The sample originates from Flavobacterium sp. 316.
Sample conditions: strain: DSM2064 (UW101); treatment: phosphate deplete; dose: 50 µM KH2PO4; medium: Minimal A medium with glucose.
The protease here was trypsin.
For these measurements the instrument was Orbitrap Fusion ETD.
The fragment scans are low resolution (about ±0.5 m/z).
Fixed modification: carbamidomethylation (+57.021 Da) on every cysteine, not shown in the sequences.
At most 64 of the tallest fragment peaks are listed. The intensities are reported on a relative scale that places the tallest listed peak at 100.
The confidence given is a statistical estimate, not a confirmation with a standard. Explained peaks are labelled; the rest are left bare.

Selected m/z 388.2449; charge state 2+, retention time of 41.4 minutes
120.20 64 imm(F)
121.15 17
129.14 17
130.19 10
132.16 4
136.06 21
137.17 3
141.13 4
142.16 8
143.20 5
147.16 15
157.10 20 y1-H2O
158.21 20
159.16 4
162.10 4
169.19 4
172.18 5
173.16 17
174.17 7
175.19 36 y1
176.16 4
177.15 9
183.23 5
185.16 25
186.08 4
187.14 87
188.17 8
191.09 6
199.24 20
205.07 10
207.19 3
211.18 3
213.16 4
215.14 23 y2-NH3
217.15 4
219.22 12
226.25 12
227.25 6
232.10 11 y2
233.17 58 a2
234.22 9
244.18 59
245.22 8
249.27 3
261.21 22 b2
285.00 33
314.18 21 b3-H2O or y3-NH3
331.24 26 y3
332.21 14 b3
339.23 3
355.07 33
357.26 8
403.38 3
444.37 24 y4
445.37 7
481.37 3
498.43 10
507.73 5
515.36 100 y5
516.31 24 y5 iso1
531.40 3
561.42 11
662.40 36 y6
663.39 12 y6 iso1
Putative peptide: IFAIVGR
Assignment confidence: 99%
Competing matches: -
Modifications: none
Chemical formula: C37H62N10O8
Calculated mass: 774.4752 Da
Cleavages seen: 6 of 6
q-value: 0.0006
Neutral mass: 774.475 Da
Residues the ladder does not order: none